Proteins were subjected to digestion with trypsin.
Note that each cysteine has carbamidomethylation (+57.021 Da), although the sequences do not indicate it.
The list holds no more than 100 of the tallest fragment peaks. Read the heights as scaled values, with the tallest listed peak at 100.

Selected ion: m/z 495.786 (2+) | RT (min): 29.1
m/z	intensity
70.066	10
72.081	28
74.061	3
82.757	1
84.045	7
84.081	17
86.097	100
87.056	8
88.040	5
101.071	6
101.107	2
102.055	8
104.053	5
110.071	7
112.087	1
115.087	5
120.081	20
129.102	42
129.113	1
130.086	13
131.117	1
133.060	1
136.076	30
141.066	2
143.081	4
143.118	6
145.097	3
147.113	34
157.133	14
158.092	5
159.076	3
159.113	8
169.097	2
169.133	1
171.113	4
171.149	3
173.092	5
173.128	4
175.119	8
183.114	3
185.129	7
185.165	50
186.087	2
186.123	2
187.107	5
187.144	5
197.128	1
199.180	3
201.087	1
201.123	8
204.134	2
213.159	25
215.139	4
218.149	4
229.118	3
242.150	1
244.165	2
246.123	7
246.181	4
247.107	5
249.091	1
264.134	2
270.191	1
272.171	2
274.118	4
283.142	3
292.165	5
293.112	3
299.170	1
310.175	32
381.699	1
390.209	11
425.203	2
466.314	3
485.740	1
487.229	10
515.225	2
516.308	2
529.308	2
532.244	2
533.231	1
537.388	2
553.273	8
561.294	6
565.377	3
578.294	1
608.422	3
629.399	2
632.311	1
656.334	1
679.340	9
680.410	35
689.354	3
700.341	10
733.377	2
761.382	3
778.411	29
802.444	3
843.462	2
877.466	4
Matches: {"IVVTNSMVK": "high, 99%"}
Molecular formula: C43H79N11O13S
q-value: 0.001
Neutral mass: 989.557 Da
Residues the ladder does not order: I1-V2, N5-M7
Annotation:
  86.097 imm L/I
  185.165 a(2)
  129.102 y(1)-H2O
  147.113 y(1)
  778.411 y(7)
  72.081 imm V
  213.159 b(2)
  84.081 imm K-NH3
  130.086 y(1)-NH3
  679.340 y(6)
  87.056 imm N
  104.053 imm M
  246.181 y(2)
  74.061 imm T
  761.382 y(7)-NH3
  101.107 imm K
  578.294 y(5)